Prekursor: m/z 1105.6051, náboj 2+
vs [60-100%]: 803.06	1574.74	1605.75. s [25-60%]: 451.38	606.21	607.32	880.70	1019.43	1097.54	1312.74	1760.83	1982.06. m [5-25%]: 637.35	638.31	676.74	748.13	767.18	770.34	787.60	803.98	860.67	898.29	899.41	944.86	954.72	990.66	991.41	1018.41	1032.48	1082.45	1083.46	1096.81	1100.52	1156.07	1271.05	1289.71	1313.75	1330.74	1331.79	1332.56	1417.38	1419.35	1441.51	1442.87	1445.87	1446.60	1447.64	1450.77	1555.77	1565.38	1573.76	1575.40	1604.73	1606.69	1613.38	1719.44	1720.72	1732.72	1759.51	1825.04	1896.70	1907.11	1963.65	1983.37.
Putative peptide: (+304.21)-WDYEK(+304.21)NEWK(+304.21)
How sure: confident, 99%
Not ruled out: none found
PTMs: a TMTpro tag on the N-terminus, a TMTpro tag on K5 and a TMTpro tag on K9; Molecular formula: C85[13C]21H155N17[15N]6O27; Theoretical neutral mass: 2209.1989 Da; Error: -1.5 ppm; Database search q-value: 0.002; From protein: Cytochrome c oxidase subunit 4 isoform 1, mitochondrial (COX4I1, P13073); Protein positions: 160-168; Protein's organism: Homo sapiens; Residues the ladder does not order: Y3-E4, N6-E7
Fragment annotation: 451.38 is y1, 606.21 is b2, 637.35 is y2, 638.31 is y2+i, 787.60 is b7²⁺, 803.06 is y7²⁺, 860.67 is y8²⁺, 880.70 is y4 or b8²⁺, 898.29 is b4, 1096.81 is parent-H2O²⁺, 1312.74 is y5, 1330.74 is b5, 1331.79 is b5+i, 1555.77 is b7-H2O, 1573.76 is b7, 1604.73 is y7

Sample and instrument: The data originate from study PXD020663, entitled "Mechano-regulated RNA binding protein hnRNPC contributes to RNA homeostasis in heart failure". The sample material stems from Homo sapiens. Protease: trypsin. Acquisition: CID on Orbitrap Fusion Lumos. Fragment masses are of low resolution, good to about 0.5 m/z.